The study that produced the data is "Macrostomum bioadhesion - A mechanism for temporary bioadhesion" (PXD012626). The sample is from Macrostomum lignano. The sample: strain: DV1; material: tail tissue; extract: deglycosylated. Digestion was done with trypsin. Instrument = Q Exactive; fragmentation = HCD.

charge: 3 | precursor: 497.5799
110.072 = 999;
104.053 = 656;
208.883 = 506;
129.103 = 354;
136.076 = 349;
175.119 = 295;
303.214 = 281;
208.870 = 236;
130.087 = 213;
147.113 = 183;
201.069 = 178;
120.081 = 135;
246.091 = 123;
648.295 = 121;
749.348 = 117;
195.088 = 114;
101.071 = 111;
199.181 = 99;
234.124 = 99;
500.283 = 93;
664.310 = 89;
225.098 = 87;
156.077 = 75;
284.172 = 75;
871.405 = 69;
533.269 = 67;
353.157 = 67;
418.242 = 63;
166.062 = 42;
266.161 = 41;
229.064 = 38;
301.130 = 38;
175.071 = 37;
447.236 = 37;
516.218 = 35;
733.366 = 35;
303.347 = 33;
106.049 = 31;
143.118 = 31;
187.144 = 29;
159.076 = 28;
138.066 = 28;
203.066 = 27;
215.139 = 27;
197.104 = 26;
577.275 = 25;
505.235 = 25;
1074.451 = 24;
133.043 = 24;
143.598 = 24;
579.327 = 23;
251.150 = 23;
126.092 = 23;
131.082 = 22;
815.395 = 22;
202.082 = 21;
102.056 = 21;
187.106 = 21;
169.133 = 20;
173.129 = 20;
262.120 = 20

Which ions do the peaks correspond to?
175.119 is y1, 303.214 is y2, 418.242 is y3, 533.269 is y4, 648.295 is y5, 749.348 is y6, 579.327 is b6, 143.598 is y2-NH3^2, 199.181 is a2, 353.157 is internal-HGTG, 110.072 is immonium H, 136.076 is immonium Y

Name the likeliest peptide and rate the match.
{"IIHGTGYTDDDKR": 0.99}

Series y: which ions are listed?
y1, y2, y3, y4, y5 and y6.

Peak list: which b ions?
b6.

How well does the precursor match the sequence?
Theory gives m/z 497.5793; the error is then +1.2 ppm.